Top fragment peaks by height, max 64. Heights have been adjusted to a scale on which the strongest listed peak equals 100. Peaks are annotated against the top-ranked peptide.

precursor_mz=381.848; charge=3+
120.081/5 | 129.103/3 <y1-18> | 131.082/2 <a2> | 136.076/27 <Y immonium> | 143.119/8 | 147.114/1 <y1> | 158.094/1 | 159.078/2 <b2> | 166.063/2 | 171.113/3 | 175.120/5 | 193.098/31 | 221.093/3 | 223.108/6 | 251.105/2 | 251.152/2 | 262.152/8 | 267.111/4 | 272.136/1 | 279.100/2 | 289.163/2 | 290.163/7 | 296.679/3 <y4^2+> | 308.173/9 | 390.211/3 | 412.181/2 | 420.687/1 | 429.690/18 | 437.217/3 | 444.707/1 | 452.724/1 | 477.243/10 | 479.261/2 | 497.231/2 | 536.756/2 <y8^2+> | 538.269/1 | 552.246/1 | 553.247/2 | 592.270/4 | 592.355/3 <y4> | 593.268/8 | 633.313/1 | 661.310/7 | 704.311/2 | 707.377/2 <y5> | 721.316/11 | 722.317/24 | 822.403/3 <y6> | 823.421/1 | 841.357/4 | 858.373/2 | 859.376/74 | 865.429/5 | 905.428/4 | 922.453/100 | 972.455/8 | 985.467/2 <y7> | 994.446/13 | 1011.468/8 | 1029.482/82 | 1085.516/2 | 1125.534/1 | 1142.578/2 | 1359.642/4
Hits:
1. ASYDDPYK(+57.02)K (prob. 0.40)
Neutral mass: 1142.522 Da

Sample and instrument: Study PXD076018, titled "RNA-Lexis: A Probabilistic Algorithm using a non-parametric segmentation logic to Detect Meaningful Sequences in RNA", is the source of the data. The sample comes from Homo sapiens. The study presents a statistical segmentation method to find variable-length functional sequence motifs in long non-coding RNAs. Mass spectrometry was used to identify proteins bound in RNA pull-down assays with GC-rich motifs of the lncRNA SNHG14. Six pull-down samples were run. The proteins had been digested by trypsin. Acquired on Orbitrap Exploris 480. The software merged each recognised isotope cluster into one peak at charge 1.